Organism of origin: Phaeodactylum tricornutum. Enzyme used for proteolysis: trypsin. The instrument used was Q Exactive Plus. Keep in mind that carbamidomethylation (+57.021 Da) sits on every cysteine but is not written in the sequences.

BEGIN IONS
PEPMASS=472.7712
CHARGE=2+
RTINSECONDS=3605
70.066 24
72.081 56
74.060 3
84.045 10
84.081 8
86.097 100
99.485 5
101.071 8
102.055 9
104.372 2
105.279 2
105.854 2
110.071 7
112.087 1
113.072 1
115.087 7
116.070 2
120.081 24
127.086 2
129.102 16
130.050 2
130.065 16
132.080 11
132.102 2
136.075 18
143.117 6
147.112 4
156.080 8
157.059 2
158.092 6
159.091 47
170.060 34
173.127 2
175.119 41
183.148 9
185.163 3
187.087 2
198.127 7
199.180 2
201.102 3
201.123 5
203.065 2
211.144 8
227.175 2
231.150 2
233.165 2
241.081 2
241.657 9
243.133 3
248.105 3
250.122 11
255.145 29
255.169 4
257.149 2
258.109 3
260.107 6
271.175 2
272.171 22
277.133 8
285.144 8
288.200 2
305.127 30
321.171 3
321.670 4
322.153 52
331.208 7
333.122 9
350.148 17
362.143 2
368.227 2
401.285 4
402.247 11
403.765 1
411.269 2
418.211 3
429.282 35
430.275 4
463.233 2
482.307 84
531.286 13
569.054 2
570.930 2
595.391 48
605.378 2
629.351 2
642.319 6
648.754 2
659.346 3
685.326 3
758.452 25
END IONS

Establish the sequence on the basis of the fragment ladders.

Given a precursor m/z of 472.7712 and a charge of 2+, the neutral mass equals 943.528 Da.

The y-ion series, read from the C-terminus, with a start of 19.018 (water plus a proton):
y1 175.119: +156.101 = R
y2 272.171: +97.052 = P
y4 482.307: +210.136 = a gap (could be L/I + P, in either order)
y5 595.391: +113.084 = L/I
y6 758.452: +163.061 = Y
What remains between the final y ion and the whole peptide (MH+)? 186.08 = W

We read the b series from the N-terminus, starting from a proton (1.007):
b2 350.148: +349.141 = a gap (could be W + Y, in either order)
b3 463.233: +113.085 = L/I

Together the steps give WYL(210.136 Da)PR, with each open stretch written as its mass. L = Leu or Ile.

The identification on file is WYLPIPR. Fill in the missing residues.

210.136 Da is PI, whose residues add up to 210.137.
Total: 943.528 Da calculated, 943.528 Da from the precursor.

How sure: very strong, 99%
Fragment annotation: 70.066 = immonium P, 86.097 = immonium L/I, 112.087 = immonium R-NH3, 136.075 = immonium Y, 158.092 = y1-NH3, 159.091 = immonium W, 175.119 = y1, 183.148 = internal LP-CO, 211.144 = internal LP, 241.657 = y4(2+), 255.145 = y2-NH3, 272.171 = y2, 322.153 = a2, 350.148 = b2, 368.227 = y3-NH3, 463.233 = b3, 482.307 = y4, 595.391 = y5, 758.452 = y6